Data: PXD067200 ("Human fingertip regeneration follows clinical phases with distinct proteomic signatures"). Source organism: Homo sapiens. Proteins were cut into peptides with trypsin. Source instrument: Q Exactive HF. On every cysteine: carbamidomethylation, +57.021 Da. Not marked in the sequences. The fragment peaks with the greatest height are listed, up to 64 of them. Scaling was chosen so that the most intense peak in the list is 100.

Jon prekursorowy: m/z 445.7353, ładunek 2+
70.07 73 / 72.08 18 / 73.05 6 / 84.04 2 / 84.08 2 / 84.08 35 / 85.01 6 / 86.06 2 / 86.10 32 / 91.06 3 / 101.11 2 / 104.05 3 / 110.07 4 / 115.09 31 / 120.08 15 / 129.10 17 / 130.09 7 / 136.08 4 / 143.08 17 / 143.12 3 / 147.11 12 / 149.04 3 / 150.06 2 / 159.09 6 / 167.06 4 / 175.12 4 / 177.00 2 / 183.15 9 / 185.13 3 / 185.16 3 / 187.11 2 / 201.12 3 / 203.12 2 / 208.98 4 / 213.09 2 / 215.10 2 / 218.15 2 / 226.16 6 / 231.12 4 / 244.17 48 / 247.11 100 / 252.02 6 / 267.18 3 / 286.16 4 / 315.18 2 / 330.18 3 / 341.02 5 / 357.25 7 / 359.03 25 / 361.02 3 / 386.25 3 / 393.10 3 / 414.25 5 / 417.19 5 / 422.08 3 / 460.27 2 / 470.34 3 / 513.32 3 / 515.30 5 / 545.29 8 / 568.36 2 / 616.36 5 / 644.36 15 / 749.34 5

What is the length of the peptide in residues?
Peptide length = 7 residues.

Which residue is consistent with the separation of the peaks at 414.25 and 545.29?
Spacing 131.04 -> methionine (M), residue mass 131.04.

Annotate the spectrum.
y2 at 247.11, P immonium at 70.07, K-NH3 immonium at 84.08, V immonium at 72.08, b5 at 644.36, b4 at 545.29, W immonium at 159.09, int(WVM) at 417.19, b3 at 414.25, a5 at 616.36, M immonium at 104.05, a3 at 386.25, int(VMV) at 330.18, y1 at 150.06, a1 at 101.11, b2 at 315.18

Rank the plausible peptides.
KWVMVPM
Probability correct: 90%

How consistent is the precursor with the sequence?
The mass error is +0.7 ppm, as the calculated m/z is 445.7350.